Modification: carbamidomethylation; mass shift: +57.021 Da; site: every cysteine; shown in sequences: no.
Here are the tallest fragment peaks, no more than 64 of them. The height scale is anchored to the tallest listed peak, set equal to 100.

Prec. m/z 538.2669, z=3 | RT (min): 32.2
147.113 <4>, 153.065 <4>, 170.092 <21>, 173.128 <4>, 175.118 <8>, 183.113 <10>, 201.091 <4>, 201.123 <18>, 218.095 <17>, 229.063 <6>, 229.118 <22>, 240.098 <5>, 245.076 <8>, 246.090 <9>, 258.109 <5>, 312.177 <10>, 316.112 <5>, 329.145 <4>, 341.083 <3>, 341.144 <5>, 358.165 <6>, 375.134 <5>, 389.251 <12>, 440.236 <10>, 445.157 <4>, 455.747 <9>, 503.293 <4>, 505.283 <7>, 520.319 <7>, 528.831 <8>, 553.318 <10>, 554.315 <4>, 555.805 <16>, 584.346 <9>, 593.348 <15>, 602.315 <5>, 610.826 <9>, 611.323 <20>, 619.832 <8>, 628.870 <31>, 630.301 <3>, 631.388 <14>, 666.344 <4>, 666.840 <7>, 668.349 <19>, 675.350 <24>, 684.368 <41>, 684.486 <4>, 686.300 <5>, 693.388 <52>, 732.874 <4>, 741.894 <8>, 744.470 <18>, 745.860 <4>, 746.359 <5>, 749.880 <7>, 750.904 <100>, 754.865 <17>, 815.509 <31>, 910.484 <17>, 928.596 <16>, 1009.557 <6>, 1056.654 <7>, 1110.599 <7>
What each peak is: y1 at 175.12 | a2 at 218.10 | b2-NH3 at 229.06 | b2 at 246.09 | y2 at 312.18 | b3 at 375.13 | y3 at 440.24 | y6++ at 455.75 | y7++ at 505.28 | y4 at 553.32 | y8++ at 555.81 | y9-H2O++ at 610.83 | y9-NH3++ at 611.32 | y9++ at 619.83 | y5 at 668.35 | y10-H2O++ at 675.35 | y11++ at 749.88 | y6 at 910.48 | y7 at 1009.56 | y8 at 1110.60
ID: NMEQTVK[GG]DLQHR - 99%
Chemical formula: C65H109N23O23S
Explained intensity: 28%
Bond coverage: 11 of 11

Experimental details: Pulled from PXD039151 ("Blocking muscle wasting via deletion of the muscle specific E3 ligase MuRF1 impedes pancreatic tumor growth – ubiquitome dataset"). The sample was taken from Mus musculus. Experimental condition: material: tibialis anterior muscle (pooled); extract: diGly (K-ε-GG) ubiquitin remnant peptide enrichment. The sample was digested using trypsin. Setup: Orbitrap Fusion Lumos, HCD.